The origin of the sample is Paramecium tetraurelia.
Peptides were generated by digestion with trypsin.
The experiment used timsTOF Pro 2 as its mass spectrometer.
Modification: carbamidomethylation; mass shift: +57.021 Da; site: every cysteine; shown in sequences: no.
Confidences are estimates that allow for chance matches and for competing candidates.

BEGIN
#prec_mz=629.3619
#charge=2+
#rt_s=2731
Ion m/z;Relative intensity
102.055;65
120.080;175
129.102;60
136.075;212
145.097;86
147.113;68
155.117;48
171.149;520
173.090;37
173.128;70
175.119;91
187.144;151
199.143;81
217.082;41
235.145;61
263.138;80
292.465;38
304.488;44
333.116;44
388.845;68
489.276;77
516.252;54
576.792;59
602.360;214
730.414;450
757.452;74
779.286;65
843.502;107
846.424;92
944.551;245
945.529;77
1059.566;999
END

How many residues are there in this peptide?
Its length is 11 residues.

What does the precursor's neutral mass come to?
Using (m/z − 1.00728) × 2, the mass is 1256.709 Da.

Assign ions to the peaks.
175.12 y1, 489.28 y4, 602.36 y5, 730.41 y6, 843.50 y7, 944.55 y8, 199.14 b2, 171.15 a2, 217.08 int DT

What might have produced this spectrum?
1) VVDTLQLQSVR: high